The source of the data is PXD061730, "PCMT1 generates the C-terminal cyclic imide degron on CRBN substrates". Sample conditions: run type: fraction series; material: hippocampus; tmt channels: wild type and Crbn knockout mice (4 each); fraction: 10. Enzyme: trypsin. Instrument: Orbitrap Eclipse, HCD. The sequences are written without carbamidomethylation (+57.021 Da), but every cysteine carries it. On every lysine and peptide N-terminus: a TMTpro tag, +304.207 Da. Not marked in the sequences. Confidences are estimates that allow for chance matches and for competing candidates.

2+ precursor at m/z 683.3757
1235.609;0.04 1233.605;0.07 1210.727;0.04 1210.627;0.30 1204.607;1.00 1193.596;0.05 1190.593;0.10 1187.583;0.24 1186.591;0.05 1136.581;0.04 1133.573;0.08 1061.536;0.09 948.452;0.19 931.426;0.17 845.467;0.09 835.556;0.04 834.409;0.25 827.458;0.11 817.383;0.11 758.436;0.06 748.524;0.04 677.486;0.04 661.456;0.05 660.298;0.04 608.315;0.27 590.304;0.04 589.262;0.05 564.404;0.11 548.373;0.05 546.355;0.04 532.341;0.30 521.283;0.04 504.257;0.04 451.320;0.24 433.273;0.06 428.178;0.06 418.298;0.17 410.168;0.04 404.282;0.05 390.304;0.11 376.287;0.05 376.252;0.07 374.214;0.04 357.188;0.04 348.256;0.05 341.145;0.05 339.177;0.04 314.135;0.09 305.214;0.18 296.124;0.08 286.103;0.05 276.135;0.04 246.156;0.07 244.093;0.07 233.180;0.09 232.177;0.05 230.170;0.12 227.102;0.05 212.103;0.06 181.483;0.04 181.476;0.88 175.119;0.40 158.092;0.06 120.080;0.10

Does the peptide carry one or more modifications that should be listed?
No, none to report.

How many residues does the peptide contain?
Number of residues: 9.

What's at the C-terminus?
Arginine (R)

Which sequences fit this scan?
LNPESFQAR
Reliability: near certain, 99%

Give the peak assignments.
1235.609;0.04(n/a) 1233.605;0.07(n/a) 1210.727;0.04(n/a) 1210.627;0.30(n/a) 1204.607;1.00(n/a) 1193.596;0.05(n/a) 1190.593;0.10(n/a) 1187.583;0.24(n/a) 1186.591;0.05(n/a) 1136.581;0.04(n/a) 1133.573;0.08(n/a) 1061.536;0.09(n/a) 948.452;0.19(y_8) 931.426;0.17(y_8-NH3) 845.467;0.09(b_5) 835.556;0.04(n/a) 834.409;0.25(y_7) 827.458;0.11(b_5-H2O) 817.383;0.11(y_7-NH3) 758.436;0.06(b_4) 748.524;0.04(n/a) 677.486;0.04(n/a) 661.456;0.05(n/a) 660.298;0.04(internal PESFQA) 608.315;0.27(y_5) 590.304;0.04(y_5-H2O) 589.262;0.05(internal PESFQ) 564.404;0.11(n/a) 548.373;0.05(n/a) 546.355;0.04(n/a) 532.341;0.30(b_2) 521.283;0.04(y_4) 504.257;0.04(y_4-NH3) 451.320;0.24(n/a) 433.273;0.06(n/a) 428.178;0.06(internal NPES) 418.298;0.17(b_1) 410.168;0.04(n/a) 404.282;0.05(n/a) 390.304;0.11(a_1) 376.287;0.05(n/a) 376.252;0.07(n/a) 374.214;0.04(y_3) 357.188;0.04(y_3-NH3) 348.256;0.05(n/a) 341.145;0.05(internal NPE) 339.177;0.04(n/a) 314.135;0.09(internal PES) 305.214;0.18(whole tag) 296.124;0.08(internal PES-H2O) 286.103;0.05(n/a) 276.135;0.04(n/a) 246.156;0.07(y_2) 244.093;0.07(n/a) 233.180;0.09(n/a) 232.177;0.05(n/a) 230.170;0.12(n/a) 227.102;0.05(n/a) 212.103;0.06(n/a) 181.483;0.04(n/a) 181.476;0.88(n/a) 175.119;0.40(y_1) 158.092;0.06(y_1-NH3) 120.080;0.10(immonium F)

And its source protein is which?
Calmodulin-binding transcription activator 1 (Camta1, A2A891, Mus musculus), residues 1250 to 1258.

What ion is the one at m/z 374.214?
The annotation at m/z 374.214 is y_3, which stands for the last 3 residues (QAR), charge 1+.